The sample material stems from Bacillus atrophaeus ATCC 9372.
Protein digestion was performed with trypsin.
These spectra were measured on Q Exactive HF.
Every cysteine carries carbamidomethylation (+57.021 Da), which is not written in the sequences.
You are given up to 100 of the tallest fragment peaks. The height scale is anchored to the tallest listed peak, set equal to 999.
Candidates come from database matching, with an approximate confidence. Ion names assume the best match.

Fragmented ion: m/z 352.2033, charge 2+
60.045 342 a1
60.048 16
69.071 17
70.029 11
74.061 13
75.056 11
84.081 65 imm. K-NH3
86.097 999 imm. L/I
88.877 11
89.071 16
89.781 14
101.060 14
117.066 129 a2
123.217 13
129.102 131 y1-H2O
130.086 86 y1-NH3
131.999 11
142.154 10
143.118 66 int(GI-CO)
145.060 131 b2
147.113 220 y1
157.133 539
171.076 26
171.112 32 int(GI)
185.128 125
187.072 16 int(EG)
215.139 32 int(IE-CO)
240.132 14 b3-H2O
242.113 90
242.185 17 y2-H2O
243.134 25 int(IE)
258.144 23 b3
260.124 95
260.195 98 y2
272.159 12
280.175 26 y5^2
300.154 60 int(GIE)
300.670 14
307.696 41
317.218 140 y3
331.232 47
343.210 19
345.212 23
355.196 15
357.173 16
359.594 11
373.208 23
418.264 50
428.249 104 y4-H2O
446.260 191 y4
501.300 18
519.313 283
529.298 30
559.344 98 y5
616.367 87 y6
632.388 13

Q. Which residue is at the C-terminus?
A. Lysine, symbol K.

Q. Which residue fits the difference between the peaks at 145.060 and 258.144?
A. Delta = 113.084; match: leucine or isoleucine (L/I) (residue mass 113.084).

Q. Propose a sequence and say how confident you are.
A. SGIEGLK [0.99]
Likely interfering peptide: ALTSALK (2+, m/z 352.22): 185.128 [b2], 331.232 [y3], 373.208 [b4], 418.264 [y4], 519.313 [y5]